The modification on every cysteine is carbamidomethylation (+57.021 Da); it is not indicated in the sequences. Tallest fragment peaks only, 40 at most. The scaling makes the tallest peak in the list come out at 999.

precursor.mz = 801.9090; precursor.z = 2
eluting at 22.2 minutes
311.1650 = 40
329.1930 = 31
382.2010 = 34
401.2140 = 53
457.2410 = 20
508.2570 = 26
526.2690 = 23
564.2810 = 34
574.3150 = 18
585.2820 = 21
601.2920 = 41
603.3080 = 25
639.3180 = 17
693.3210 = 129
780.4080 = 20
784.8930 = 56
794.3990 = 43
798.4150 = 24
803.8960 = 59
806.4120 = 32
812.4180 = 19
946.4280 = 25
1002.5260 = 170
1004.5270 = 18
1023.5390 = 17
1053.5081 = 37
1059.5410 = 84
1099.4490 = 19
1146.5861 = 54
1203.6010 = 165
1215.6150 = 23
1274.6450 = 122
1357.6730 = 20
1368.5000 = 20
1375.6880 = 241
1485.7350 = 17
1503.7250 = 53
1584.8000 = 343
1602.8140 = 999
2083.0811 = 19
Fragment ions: y(3) 401.2140; y(4) 564.2810; y(5) 693.3210; y(6) 806.4120; y(8) 1002.5260; y(9) 1059.5410; y(10) 1146.5861; y(11) 1203.6010; y(12) 1274.6450; y(13) 1375.6880; y(14) 1503.7250; b(5) 457.2410; b(7) 601.2920; y(13)-H2O 1357.6730; y(14)-H2O 1485.7350; b(4)-H2O 382.2010; b(6)-H2O 526.2690; p 1602.8140
Putative peptide: VQTAGSGPVLEYEPR
Certainty: confident, 99%
Could also be: n/a
Elemental formula: C70H111N19O24; Theoretical neutral mass: 1601.8049 Da; Matched intensity: 71%; Bond coverage: 11 of 14; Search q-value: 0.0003; Precursor neutral mass: 1601.803 Da; Stretches of unproven order: P8-V9, E13-R15

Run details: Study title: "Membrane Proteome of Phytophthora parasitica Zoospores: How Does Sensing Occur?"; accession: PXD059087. This sample is of Phytophthora nicotianae origin. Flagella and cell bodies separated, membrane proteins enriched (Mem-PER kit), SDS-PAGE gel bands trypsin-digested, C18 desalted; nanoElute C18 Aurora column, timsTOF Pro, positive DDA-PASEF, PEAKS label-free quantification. Sample details: material: zoospore cell body membrane fraction; time: zoospore stage; medium: V8 liquid medium, then 2% water agar for 7 days, zoospores released in water; extract: membrane-enriched (Mem-PER), SDS-PAGE gel band in-gel tryptic digest. Protease used: trypsin. Mass spectrometer used: timsTOF Pro.